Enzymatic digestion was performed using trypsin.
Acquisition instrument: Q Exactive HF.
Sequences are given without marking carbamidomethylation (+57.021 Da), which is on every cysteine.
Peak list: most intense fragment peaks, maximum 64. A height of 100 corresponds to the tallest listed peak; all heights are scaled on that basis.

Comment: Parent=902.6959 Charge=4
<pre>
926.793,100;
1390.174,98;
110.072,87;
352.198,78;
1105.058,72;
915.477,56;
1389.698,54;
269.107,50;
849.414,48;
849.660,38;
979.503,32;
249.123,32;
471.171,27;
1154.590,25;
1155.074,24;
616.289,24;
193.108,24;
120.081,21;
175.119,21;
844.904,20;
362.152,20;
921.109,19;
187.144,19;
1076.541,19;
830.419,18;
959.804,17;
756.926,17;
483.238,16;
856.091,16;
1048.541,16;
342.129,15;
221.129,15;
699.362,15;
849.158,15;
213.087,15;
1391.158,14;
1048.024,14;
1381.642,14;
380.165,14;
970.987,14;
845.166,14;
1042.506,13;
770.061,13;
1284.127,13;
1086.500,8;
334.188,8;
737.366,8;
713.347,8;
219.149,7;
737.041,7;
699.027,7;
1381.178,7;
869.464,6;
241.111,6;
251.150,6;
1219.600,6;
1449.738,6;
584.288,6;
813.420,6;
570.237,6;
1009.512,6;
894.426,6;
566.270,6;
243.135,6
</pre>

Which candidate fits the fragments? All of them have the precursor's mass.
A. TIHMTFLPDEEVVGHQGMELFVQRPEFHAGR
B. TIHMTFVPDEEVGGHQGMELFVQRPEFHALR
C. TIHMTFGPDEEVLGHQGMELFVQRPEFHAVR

B fits best. Matched b and y ions per candidate: 6 for A, 21 for B and 6 for C.

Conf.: 99%
What each peak is: {"y1 +R": 175.119, "y7": 869.464, "y12^2+": 756.926, "y15^2+ +GME": 915.477, "y16^2+ +Q": 979.503, "y17^2+ +H": 1048.024, "y17^3+": 699.027, "y18^2+ +G": 1076.541, "y19^2+ +G": 1105.058, "y19^3+": 737.041, "y20^2+ +V": 1154.590, "y20^3+": 770.061, "y22^3+ +EE": 856.091, "y23^3+ +D": 894.426, "y24^3+ +P": 926.793, "y25^3+ +V": 959.804, "y29^4+": 849.158, "b3 +TIH": 352.198, "b4 +M": 483.238, "b5 +T": 584.288, "b7 +FV": 830.419, "b9 +PD": 1042.506, "y16-NH3^2+": 970.987, "y24-NH3^2+": 1381.178, "b3-H2O": 334.188, "b5-H2O": 566.270, "b6-H2O": 713.347, "b12-H2O": 1381.642, "a2": 187.144, "internal-PD": 213.087, "internal-TF-CO": 221.129, "internal-HM-CO": 241.111, "internal-EL": 243.135, "internal-TF": 249.123, "internal-IH": 251.150, "internal-HM": 269.107, "internal-PDE": 342.129, "internal-MTF-H2O": 362.152, "internal-MTF": 380.165, "internal-PDEE": 471.171, "internal-PDEEV": 570.237, "imm H": 110.072, "imm F": 120.081, "y17^3+ isotope": 699.362, "y29^4+ isotope": 849.414, "y29^4+ 2nd isotope": 849.660}